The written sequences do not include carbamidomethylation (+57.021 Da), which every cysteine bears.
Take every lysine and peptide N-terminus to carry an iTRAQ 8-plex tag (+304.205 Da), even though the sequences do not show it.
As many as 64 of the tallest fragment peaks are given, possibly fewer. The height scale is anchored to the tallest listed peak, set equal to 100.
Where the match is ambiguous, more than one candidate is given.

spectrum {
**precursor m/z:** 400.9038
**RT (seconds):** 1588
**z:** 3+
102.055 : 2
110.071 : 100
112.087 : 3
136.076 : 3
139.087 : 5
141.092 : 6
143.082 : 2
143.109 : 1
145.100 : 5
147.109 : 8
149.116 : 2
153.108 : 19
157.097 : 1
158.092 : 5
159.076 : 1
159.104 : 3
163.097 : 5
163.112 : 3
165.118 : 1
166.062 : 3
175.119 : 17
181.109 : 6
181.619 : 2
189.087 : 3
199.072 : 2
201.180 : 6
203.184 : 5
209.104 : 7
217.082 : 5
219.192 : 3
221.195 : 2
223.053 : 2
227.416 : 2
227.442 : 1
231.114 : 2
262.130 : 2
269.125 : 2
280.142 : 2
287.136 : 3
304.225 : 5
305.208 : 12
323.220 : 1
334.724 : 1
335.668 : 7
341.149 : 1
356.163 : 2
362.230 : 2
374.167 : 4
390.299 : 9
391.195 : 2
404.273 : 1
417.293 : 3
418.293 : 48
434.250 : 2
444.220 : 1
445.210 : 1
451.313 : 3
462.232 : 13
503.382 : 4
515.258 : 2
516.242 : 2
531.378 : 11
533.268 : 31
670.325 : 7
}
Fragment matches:
175.12	y1 +R
391.20	y3 +SE
462.23	y4 +A
533.27	y5 +A
670.33	y6 +H
335.67	y6^2
418.29	b1 +L
531.38	b2 +I
334.72	b3^2 +H
158.09	y1-NH3
287.14	y2-NH3
374.17	y3-NH3
444.22	y4-H2O
445.21	y4-NH3
515.26	y5-H2O
516.24	y5-NH3
390.30	a1
503.38	a2
143.08	internal AA
159.08	internal AS
181.11	internal HA-CO
189.09	internal SE-CO
199.07	internal SE-H2O
209.10	internal HA
217.08	internal SE
280.14	internal HAA
102.06	immonium E
110.07	immonium H
112.09	immonium R-NH3
Top hit: LIHAASER
Est. probability: 99%
Close rivals: none close
Elemental formula: C45[13C]7H89N16[15N]O15; Precursor mass error: -2.8 ppm; Explained intensity: 70%; Cleavages seen: 6 of 7; Measured neutral mass: 1199.690 Da

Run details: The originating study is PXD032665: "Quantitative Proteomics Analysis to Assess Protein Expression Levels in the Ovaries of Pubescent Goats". Sample: Capra hircus. Recorded for this sample: strain: Anhui white goat; material: ovary; itraq mix: prepubertal and pubertal ovaries. Digestion: trypsin. The mass spectrometer used for acquisition was Q Exactive HF.